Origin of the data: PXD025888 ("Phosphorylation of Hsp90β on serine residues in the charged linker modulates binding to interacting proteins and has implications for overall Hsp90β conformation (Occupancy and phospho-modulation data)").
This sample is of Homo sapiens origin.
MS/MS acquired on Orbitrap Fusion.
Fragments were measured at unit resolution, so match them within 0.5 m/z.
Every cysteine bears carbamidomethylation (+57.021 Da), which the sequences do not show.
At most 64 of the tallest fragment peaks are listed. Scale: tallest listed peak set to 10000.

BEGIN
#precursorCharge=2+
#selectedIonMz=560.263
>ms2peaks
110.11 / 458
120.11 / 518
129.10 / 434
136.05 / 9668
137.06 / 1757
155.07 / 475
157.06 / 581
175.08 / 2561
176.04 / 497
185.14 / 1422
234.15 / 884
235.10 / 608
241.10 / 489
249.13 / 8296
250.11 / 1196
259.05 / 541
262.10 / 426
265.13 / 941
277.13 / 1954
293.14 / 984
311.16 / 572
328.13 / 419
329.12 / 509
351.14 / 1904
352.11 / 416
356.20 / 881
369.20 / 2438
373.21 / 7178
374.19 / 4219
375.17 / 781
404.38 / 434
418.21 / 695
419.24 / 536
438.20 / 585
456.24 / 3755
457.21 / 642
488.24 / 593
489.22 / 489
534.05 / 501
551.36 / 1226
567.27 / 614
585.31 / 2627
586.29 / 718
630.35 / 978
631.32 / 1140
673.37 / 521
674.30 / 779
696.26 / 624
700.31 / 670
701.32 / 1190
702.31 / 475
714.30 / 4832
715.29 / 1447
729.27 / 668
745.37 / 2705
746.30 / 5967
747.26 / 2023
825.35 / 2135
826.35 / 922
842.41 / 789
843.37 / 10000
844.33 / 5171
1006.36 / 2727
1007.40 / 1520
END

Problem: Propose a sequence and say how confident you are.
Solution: LYEEESPSR(+10), probability 0.99

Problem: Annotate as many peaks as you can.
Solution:
136.05 → imm(Y)
185.14 → y1
249.13 → a2
259.05 → b2-H2O
277.13 → b2
293.14 → y5++
351.14 → y3-H2O
369.20 → y3
438.20 → y4-H2O
456.24 → y4
457.21 → y4 iso1
551.36 → parent-H2O++
567.27 → y5-H2O
585.31 → y5
586.29 → y5 iso1
696.26 → y6-H2O
714.30 → y6
715.29 → y6 iso1
825.35 → y7-H2O
843.37 → y7
844.33 → y7 iso1
1006.36 → y8
1007.40 → y8 iso1

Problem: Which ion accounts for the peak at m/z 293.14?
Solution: At m/z 293.14: y5++, corresponding to the last 5 residues (ESPSR), charge 2+.